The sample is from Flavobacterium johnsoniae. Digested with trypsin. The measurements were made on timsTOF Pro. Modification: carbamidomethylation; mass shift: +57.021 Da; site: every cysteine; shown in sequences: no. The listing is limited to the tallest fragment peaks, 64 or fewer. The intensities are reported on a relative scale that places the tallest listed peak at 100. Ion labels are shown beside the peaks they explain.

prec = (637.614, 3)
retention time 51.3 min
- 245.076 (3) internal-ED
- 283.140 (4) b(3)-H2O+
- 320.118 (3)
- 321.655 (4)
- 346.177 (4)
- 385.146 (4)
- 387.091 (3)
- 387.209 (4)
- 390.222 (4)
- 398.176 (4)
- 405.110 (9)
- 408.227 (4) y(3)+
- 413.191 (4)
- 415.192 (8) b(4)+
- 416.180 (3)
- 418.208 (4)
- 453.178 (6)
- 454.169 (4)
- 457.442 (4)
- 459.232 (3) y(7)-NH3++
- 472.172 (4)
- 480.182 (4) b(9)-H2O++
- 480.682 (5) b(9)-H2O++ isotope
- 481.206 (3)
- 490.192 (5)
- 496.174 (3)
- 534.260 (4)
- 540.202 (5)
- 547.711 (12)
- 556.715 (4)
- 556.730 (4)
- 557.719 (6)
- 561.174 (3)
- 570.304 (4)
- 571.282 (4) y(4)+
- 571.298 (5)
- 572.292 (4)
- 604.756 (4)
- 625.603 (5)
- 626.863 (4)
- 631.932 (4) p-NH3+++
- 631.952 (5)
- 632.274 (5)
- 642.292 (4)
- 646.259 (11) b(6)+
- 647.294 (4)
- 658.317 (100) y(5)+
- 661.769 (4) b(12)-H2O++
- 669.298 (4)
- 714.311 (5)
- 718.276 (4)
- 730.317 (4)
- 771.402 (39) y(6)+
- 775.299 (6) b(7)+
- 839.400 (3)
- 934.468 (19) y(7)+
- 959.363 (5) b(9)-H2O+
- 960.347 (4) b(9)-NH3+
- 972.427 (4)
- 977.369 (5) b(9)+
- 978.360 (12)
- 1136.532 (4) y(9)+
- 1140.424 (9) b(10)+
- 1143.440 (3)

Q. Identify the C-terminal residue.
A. Lysine [K].

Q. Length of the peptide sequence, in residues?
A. It contains 16 residues.

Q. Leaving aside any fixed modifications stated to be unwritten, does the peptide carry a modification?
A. No modification to report.

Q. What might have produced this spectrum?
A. GDKNACEDSYISYFNK, probability 99%